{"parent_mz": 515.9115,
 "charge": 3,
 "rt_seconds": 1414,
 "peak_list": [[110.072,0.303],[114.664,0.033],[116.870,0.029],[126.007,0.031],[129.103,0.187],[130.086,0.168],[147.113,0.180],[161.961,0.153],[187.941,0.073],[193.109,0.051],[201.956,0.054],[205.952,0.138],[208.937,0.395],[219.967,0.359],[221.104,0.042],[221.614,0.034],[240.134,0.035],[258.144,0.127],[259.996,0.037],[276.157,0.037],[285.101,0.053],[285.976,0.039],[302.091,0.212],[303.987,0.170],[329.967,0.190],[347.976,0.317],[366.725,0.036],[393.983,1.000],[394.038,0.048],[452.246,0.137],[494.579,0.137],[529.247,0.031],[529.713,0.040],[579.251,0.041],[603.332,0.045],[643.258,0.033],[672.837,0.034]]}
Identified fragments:
ion	m/z
y1 +K	147.113
y2 +E	276.157
y5 +DIV	603.332
y8++ +GDK	452.246
b2 +HM(+15.99)	285.101
b4++ +VG	221.104
b6 +SD	643.258
b10++	529.713
y1-H2O	129.103
y1-NH3	130.086
y2-H2O	258.144
b6-CH4SO	579.251
precursor-CH4SO+++	494.579
immonium H	110.072
Proposed peptide: HM(+15.99)VGSDGDKDIVEK - confident
Error: -0.9 ppm
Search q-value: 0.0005
Observed mass: 1544.713 Da

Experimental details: Organism: Arabidopsis thaliana. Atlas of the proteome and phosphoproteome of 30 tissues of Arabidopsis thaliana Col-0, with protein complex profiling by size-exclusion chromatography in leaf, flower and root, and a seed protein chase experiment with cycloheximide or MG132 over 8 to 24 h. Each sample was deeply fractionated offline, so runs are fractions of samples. Recorded for this sample: strain: Columbia-0; genotype: wild type. Digestion protease: trypsin. Mass spectrometer: Q Exactive HF. Fragmentation method: HCD.